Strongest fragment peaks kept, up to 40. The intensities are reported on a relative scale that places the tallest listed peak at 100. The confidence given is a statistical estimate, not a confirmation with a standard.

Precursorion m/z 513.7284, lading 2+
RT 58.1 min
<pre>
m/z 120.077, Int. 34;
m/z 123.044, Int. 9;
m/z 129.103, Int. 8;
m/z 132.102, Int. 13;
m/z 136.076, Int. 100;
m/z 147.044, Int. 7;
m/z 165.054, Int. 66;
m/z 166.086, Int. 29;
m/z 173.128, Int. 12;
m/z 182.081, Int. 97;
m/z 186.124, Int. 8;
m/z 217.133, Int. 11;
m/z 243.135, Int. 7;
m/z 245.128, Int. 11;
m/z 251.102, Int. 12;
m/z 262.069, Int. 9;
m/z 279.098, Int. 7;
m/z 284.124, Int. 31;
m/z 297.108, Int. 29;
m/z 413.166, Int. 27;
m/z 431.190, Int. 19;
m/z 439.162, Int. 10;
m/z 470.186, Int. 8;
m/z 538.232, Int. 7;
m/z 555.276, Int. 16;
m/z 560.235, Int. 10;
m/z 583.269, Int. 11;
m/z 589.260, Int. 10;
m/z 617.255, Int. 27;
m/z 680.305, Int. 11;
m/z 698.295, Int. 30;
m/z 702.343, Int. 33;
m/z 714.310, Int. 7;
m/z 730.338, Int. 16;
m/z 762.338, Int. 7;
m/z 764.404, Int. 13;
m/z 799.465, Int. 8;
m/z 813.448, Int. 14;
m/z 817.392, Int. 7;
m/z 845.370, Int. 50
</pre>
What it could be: {"FPGEEGLDY": "98%"}
Formula: C47H63N9O17 | Monoisotopic mass: 1025.4342 Da | Backbone bonds with an ion: 6 of 8 | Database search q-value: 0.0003 | Source protein: E3 ubiquitin-protein ligase Itchy homolog (ITCH, Q96J02) | Residues: 581-589 | Species: Homo sapiens | Measured neutral mass: 1025.442 Da
Peak assignments: imm Y at 136.076, y1 at 182.081, a2 at 217.133, b2 at 245.128, y2-18 at 279.098, int(PGE) at 284.124, y2 at 297.108, int(PGEE) at 413.166, b4 at 431.190, int(PGEEG) at 470.186, b5 at 560.235, int(PGEEGL) at 583.269, a6 at 589.260, b6 at 617.255, a7 at 702.343, b7 at 730.338, b8 at 845.370

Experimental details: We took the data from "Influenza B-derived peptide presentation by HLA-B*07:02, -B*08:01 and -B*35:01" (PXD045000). Sample origin: Homo sapiens. Experimental condition: strain: C1R.B*35:01; material: B-lymphoblastoid cells; genotype: transfected with HLA-B*35:01; treatment: uninfected; extract: HLA class I peptides immunopurified with W6/32 antibody; fraction: pool 8. The samples were not digested with a protease. Measured on Q Exactive.